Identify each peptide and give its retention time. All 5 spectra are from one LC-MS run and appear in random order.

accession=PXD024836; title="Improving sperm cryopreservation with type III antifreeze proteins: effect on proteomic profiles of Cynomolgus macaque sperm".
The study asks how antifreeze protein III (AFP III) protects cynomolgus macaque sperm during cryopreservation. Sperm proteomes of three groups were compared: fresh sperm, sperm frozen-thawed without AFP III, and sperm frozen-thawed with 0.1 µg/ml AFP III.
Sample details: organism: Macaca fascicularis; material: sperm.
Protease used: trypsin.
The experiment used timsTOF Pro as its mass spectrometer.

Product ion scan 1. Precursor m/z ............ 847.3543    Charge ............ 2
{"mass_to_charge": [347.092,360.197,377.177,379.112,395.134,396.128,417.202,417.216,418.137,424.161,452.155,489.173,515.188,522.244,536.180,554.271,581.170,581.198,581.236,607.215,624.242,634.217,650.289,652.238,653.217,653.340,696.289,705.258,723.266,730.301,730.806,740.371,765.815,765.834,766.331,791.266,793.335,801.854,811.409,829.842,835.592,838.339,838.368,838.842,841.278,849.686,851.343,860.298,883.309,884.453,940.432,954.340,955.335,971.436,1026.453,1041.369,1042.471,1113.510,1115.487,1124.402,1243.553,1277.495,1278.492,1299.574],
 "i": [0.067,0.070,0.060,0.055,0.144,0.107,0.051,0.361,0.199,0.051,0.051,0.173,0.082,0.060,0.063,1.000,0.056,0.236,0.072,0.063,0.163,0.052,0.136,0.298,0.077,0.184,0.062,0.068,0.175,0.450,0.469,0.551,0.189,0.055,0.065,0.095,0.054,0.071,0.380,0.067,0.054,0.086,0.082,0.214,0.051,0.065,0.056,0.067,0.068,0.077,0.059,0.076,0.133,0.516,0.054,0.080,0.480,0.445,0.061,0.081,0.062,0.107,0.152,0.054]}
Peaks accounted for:
360.20	y3
417.22	y4
554.27	y5
653.34	y6
740.37	y7
811.41	y8
971.44	y9
1042.47	y10
1113.51	y11
1299.57	y13
650.29	y13(2+)
730.30	y14(2+)
765.83	y15(2+)
395.13	b3
452.16	b4
581.20	b5
652.24	b6
723.27	b7
883.31	b8
954.34	b9
1041.37	b10
1277.50	b12
634.22	b6-H2O
705.26	b7-H2O
424.16	a4
624.24	a6
838.34	precursor-H2O(2+)
838.84	precursor-NH3(2+)
418.14	internal-AC[Carbamidomethyl]GE
730.81	y14(2+) iso1
766.33	y15(2+) iso1
1278.49	b12 iso1
Proposed peptides:
1) YAC[Carbamidomethyl]GEAAC[Carbamidomethyl]ASVHGANR - 0.99
Retention time: 37.4 min

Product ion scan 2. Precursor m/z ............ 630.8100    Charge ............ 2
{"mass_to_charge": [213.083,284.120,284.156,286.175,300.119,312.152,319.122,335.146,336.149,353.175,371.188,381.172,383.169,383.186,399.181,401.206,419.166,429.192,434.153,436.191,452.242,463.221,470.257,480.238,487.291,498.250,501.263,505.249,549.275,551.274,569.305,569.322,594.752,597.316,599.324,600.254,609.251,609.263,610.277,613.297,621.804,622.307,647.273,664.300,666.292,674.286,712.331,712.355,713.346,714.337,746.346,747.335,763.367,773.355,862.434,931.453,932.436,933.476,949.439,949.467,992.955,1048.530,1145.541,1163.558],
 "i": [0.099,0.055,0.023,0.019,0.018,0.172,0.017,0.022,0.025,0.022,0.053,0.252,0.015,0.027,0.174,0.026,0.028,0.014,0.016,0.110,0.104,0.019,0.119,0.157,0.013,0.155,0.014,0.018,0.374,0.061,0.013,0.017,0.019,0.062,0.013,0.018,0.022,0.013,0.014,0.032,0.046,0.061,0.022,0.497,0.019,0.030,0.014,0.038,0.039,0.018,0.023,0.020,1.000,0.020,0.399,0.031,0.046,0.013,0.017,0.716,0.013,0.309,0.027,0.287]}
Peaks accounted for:
335.15	y2
436.19	y3
549.28	y4
664.30	y5
763.37	y6
862.43	y7
949.47	y8
1048.53	y9
1163.56	y10
213.08	b2
312.15	b3
399.18	b4
498.25	b5
597.32	b6
419.17	y3-NH3
647.27	y5-NH3
746.35	y6-NH3
931.45	y8-H2O
932.44	y8-NH3
1145.54	y10-H2O
381.17	b4-H2O
480.24	b5-H2O
284.16	a3
371.19	a4
470.26	a5
569.32	a6
621.80	precursor-H2O(2+)
622.31	precursor-H2O(2+) iso1
Proposed peptides:
1) PDVSVVDLTC[Carbamidomethyl]R - 0.99
Retention time: 46.9 min

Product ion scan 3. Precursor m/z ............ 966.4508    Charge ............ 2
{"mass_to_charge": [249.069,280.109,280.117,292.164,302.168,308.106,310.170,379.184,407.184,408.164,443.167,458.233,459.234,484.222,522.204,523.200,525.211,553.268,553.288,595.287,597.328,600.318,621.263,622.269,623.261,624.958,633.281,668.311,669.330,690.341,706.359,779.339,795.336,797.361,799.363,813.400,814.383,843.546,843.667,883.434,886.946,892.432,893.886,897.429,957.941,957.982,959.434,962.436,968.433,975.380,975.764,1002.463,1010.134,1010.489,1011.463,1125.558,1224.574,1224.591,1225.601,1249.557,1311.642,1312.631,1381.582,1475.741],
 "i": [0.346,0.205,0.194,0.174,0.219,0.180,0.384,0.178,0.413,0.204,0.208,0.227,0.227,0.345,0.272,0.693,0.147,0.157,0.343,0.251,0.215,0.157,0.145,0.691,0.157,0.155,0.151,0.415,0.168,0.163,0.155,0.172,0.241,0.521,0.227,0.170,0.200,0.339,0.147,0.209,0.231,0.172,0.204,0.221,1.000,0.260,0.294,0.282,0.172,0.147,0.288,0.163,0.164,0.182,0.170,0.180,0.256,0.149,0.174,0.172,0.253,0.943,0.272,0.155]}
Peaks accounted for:
310.17	y2
553.29	y4
668.31	y5
797.36	y6
1010.49	y8
1224.59	y10
1311.64	y11
308.11	b2
522.20	b4
621.26	b5
292.16	y2-H2O
407.18	y3-H2O
779.34	y6-H2O
553.27	y9-H2O(2+)
280.11	a2
379.18	a3
957.94	precursor-NH3(2+)
302.17	internal-STL
1225.60	y10 iso1
Proposed peptides:
1) C[Carbamidomethyl]FVDVSTLNVEDKDYK - 0.99
Retention time: 53.5 min

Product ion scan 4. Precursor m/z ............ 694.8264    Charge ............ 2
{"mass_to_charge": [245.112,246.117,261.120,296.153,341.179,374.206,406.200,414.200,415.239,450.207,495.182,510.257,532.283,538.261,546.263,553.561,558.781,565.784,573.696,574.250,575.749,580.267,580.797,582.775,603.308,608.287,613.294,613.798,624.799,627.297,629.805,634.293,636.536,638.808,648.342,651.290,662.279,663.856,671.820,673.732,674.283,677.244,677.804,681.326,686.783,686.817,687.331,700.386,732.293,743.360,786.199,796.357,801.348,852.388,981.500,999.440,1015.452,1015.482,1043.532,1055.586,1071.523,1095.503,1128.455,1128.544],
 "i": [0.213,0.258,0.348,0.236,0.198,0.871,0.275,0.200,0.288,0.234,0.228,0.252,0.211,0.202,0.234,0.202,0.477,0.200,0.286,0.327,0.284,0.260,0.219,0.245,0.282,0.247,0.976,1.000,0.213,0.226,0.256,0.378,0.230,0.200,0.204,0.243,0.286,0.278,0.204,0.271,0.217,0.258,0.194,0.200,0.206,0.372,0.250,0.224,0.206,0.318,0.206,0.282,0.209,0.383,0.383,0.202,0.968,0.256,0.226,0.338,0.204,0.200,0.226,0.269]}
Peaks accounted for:
245.11	y2
852.39	y7
1015.45	y8
1128.54	y9
613.29	y10(2+)
261.12	b2
374.21	b3
613.80	y10(2+) iso1
Proposed peptides:
1) YPIYGVQWHPE - 0.99
Retention time: 31.4 min

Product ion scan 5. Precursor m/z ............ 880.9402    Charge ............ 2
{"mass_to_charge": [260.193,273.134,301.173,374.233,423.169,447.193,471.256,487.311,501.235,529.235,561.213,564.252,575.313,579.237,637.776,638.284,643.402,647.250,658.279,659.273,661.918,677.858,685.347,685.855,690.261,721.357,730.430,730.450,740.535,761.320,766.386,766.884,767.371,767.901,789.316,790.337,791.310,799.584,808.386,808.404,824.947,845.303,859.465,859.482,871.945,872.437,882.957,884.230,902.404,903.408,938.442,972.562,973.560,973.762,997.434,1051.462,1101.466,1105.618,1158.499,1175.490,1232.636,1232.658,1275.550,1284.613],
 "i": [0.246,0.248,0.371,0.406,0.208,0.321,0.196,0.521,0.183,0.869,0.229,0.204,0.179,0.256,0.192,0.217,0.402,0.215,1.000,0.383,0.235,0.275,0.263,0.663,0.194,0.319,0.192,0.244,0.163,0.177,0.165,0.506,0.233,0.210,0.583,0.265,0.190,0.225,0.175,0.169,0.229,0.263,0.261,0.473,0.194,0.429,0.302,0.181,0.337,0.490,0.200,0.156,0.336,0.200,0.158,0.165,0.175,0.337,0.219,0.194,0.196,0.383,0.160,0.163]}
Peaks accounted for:
260.19	y2
374.23	y3
487.31	y4
643.40	y6
730.45	y7
859.48	y8
972.56	y9
1232.66	y11
685.35	y12(2+)
766.88	y13(2+)
529.24	b4
658.28	b5
789.32	b6
902.40	b7
1175.49	b10
637.78	b11(2+)
579.24	b10-H2O(2+)
761.32	a6
871.95	precursor-H2O(2+)
872.44	precursor-NH3(2+)
638.28	b11(2+) iso1
Proposed peptides:
1) DLYHEMIESGVINLK - 0.99
Retention time: 60.9 min